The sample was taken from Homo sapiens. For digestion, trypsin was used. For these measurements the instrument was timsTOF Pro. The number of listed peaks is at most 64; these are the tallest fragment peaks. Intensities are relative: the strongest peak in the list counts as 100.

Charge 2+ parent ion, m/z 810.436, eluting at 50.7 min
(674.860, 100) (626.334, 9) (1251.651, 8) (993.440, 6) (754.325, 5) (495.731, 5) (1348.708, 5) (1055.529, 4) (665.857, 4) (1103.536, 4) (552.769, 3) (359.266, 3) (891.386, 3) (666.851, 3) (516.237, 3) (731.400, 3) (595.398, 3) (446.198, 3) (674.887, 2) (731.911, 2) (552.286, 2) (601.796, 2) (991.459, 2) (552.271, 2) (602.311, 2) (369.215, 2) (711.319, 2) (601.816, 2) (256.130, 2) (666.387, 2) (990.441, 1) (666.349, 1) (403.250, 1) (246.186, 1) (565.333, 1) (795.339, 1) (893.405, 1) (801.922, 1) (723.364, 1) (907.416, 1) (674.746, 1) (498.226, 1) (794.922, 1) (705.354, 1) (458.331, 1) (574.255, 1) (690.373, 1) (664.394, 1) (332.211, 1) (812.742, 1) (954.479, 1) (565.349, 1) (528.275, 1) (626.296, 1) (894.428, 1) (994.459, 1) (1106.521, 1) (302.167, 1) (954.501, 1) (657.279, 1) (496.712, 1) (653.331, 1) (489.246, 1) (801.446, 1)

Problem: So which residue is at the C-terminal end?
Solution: K (lysine).

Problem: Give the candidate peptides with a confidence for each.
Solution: TGLPPVTDEN(deam)HVIVK
Est. probability: 95%
Competing matches: none

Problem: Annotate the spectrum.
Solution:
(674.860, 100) [y12++] (626.334, 9) [y11++] (1251.651, 8) [y11] (993.440, 6) [?] (754.325, 5) [?] (495.731, 5) [?] (1348.708, 5) [y12] (1055.529, 4) [y9] (665.857, 4) [y12-H2O++] (1103.536, 4) [?] (552.769, 3) [?] (359.266, 3) [y3] (891.386, 3) [?] (666.851, 3) [?] (516.237, 3) [?] (731.400, 3) [y13++] (595.398, 3) [y5] (446.198, 3) [?] (674.887, 2) [?] (731.911, 2) [?] (552.286, 2) [?] (601.796, 2) [?] (991.459, 2) [?] (552.271, 2) [?] (602.311, 2) [?] (369.215, 2) [b4] (711.319, 2) [?] (601.816, 2) [?] (256.130, 2) [?] (666.387, 2) [b7] (990.441, 1) [?] (666.349, 1) [y12-NH3++] (403.250, 1) [?] (246.186, 1) [y2] (565.333, 1) [b6] (795.339, 1) [?] (893.405, 1) [?] (801.922, 1) [precursor-NH3++] (723.364, 1) [?] (907.416, 1) [?] (674.746, 1) [?] (498.226, 1) [?] (794.922, 1) [?] (705.354, 1) [?] (458.331, 1) [y4] (574.255, 1) [?] (690.373, 1) [?] (664.394, 1) [?] (332.211, 1) [?] (812.742, 1) [?] (954.479, 1) [y8] (565.349, 1) [?] (528.275, 1) [y9++] (626.296, 1) [?] (894.428, 1) [?] (994.459, 1) [?] (1106.521, 1) [?] (302.167, 1) [?] (954.501, 1) [?] (657.279, 1) [internal-PVTDEN(deam)] (496.712, 1) [?] (653.331, 1) [?] (489.246, 1) [?] (801.446, 1) [precursor-H2O++]

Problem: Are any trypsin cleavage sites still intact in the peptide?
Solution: The peptide contains none.

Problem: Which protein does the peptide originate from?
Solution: Microtubule-associated protein 2 (MAP2, P11137), residues 845 to 859.

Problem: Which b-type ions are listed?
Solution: b4, b6 and b7.

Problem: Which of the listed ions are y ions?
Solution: y2, y3, y4, y5, y8, y9, y11, y12 and y13.